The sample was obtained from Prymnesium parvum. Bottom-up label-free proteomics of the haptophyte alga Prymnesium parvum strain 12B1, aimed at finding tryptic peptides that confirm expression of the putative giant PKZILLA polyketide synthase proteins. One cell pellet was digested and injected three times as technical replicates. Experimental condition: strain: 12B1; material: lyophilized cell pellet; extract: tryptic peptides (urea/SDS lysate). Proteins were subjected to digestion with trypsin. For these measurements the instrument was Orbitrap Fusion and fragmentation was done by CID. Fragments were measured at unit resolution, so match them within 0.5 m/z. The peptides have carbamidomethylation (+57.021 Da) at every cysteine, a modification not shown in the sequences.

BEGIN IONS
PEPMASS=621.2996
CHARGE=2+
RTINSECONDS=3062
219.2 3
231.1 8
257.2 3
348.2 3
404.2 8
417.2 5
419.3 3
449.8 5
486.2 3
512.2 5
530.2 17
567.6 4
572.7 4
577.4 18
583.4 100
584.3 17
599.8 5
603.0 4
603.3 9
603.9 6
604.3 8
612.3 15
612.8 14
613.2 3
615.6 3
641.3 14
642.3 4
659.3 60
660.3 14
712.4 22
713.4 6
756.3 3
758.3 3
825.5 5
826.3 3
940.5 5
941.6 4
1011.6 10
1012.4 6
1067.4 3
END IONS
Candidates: {"TEADLEPPVDR": "99%"}
Chemical formula: C52H84N14O21; Precursor error: -7.2 ppm; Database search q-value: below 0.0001; Species: Prymnesium parvum; Neutral mass: 1240.585 Da; Residues whose order the peaks leave open: T1-E2, P8-D10
Peak identities: 486.2 (y4); 583.4 (y5 +P); 712.4 (y6 +E); 940.5 (y8 +DL); 1011.6 (y9 +A); 231.1 (b2 +TE); 417.2 (b4 +AD); 530.2 (b5 +L); 659.3 (b6 +E); 756.3 (b7 +P); 1067.4 (b10 +PVD); 512.2 (b5-H2O); 641.3 (b6-H2O); 612.3 (precursor-H2O++); 584.3 (y5 M+1); 660.3 (b6 M+1); 713.4 (y6 M+1); 1012.4 (y9 M+1)